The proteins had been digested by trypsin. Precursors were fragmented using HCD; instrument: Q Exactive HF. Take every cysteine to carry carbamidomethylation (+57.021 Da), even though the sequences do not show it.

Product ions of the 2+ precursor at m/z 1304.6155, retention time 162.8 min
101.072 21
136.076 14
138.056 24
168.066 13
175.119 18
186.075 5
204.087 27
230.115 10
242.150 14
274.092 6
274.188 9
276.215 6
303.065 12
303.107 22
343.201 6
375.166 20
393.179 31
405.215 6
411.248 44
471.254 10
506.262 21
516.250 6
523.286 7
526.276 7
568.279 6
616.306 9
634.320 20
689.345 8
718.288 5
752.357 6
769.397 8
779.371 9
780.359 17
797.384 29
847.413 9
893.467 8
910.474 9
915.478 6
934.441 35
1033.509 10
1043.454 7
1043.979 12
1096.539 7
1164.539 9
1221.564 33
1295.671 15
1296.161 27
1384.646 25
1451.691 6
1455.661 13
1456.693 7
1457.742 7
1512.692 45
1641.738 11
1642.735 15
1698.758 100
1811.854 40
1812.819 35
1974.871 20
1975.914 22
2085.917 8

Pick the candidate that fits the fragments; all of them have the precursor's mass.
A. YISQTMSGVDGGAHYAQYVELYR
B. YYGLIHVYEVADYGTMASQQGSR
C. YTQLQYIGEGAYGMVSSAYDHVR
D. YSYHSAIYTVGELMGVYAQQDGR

Option C, YTQLQYIGEGAYGMVSSAYDHVR.

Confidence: 0.99
Ions assigned: 101.072 -> Q immonium; 136.076 -> Y immonium; 175.119 -> y1; 230.115 -> TQ internal; 242.150 -> QL internal; 274.188 -> y2; 343.201 -> TQL internal; 375.166 -> b3-H2O; 393.179 -> b3; 405.215 -> LQY internal; 411.248 -> y3; 471.254 -> TQLQ internal; 506.262 -> b4; 526.276 -> y4; 616.306 -> b5-H2O; 634.320 -> b5; 689.345 -> y5; 779.371 -> b6-H2O; 780.359 -> b6-NH3; 797.384 -> b6; 847.413 -> y7; 910.474 -> b7; 934.441 -> y8; 1033.509 -> y9; 1096.539 -> b9; 1164.539 -> y10; 1221.564 -> y11; 1384.646 -> y12; 1455.661 -> y13; 1512.692 -> y14; 1641.738 -> y15; 1642.735 -> y15 isotope; 1698.758 -> y16; 1811.854 -> y17; 2085.917 -> y19-NH3